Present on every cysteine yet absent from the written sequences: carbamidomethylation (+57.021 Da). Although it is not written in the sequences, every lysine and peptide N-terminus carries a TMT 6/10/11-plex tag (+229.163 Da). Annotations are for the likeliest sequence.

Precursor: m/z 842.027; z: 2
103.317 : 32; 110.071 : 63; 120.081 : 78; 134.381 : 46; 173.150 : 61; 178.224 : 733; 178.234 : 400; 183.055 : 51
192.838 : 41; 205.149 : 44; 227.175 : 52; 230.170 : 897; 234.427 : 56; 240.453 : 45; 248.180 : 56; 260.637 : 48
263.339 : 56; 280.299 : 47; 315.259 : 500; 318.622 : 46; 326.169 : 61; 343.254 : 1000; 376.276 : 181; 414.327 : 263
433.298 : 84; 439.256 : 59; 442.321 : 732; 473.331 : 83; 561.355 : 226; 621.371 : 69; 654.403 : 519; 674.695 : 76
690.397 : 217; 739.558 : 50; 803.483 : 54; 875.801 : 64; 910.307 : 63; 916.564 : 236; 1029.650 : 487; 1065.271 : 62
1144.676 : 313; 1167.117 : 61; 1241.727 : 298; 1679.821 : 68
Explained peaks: IL internal (227.18), intact tag (230.17), a1 (315.26), PN[Deamidated]I internal (326.17), b1 (343.25), y1 (376.28), a2 (414.33), y2 (433.30), PN[Deamidated]IL internal (439.26), b2 (442.32), y3 (561.36), y9²⁺ (621.37), b4 (654.40), y4 (690.40), y5 (803.48), y6 (916.56), y7 (1029.65), y8 (1144.68), y9 (1241.73)
Peptide: IVPN[Deamidated]ILLEQGK [high, 99%]
Modified residues: deamidation on N4
Elemental formula: C72[13C]8H137N15[15N]2O21
Calculated mass: 1682.0384 Da
Intensity explained: 72%
Bond coverage: 10 of 10
Neutral mass: 1682.039 Da

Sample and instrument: The sample was obtained from Rattus norvegicus. Thermal proteome profiling is applied to tissues from animals dosed with the histone deacetylase inhibitor panobinostat, and to whole blood, to map proteome-wide thermal stability and organ-specific target and off-target engagement. Samples heated across a temperature range are multiplexed with TMT10 labels, so each run holds several temperature points. Heated tissue or blood lysates processed with modified SP3, trypsin digestion, TMT10 labelling; shotgun LC-MS/MS on Q Exactive and Orbitrap Fusion Lumos. Digest: trypsin. How were the ions fragmented? By HCD.